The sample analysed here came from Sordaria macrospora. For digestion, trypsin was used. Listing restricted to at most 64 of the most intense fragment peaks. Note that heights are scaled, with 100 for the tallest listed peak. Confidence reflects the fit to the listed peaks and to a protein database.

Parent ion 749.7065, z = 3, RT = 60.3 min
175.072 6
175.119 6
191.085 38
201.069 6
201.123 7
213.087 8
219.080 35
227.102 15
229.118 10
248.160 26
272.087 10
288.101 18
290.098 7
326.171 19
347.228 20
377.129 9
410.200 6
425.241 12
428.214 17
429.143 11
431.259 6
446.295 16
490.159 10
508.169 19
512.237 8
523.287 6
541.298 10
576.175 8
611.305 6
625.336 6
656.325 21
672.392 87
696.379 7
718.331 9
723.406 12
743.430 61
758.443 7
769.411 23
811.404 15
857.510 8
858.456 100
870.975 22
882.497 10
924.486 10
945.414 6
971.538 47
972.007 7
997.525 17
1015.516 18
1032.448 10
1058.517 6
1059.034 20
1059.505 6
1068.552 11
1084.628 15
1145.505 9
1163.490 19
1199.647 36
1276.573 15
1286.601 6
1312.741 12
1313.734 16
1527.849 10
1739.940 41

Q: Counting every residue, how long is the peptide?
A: 21 residues long.

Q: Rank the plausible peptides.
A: MSSSDPDSKIDLLDAPEVVTK (near certain)

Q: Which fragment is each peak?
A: y2 248.160, y3 347.228, y4 446.295, y6 672.392, y7 743.430, y8 858.456, y9 971.538, y10 1084.628, y11 1199.647, y12 1312.741, y14 1527.849, y16 1739.940, b2 219.080, b5 508.169, b11 1163.490, b12 1276.573, b2-H2O 201.069, b3-H2O 288.101, b5-H2O 490.159, a2 191.085, internal SS 175.072, internal VT 201.123, internal DP 213.087, internal PE 227.102, internal ID 229.118, internal SSD-H2O 272.087, internal SSD 290.098, internal PEV 326.171, internal SSSD 377.129, internal PEVV 425.241, internal PDSK 428.214, internal PDSKI 541.298, internal PDSKID 656.325, y12 isotope 1313.734

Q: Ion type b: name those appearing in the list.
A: b2, b5, b11 and b12.

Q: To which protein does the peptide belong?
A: Tyrosine--tRNA ligase (SMACR_05150, A0A8S8ZM13), residues 242 to 262.